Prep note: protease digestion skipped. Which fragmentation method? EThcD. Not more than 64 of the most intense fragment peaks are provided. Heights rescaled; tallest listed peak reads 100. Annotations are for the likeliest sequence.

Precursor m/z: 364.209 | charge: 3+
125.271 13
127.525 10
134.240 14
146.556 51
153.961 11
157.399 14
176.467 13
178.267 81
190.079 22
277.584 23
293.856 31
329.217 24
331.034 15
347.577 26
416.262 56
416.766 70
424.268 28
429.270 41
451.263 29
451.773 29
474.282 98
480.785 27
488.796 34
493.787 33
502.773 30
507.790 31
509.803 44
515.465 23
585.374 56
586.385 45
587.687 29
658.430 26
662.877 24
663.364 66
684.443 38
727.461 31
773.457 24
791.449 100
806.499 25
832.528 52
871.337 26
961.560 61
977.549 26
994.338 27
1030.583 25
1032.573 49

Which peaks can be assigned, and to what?
424.268	y7^2+
488.796	y8^2+ +E
429.270	z4
585.374	z5 +R
684.443	z6 +V
416.262	z7^2+ +F
480.785	z8^2+ +E
663.364	c5
791.449	c6 +K
474.282	c7^2+ +R
509.803	c8^2+ +A
586.385	z5+H
961.560	z8+H

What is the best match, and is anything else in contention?
NEFVRKRAA
Posterior probability: 0.99

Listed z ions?
z4, z5, z6, z7 and z8.

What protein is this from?
Probable ATP-dependent RNA helicase DDX10 (DDX10, Q13206), residues 359 to 367.

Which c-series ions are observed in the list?
c5, c6, c7 and c8.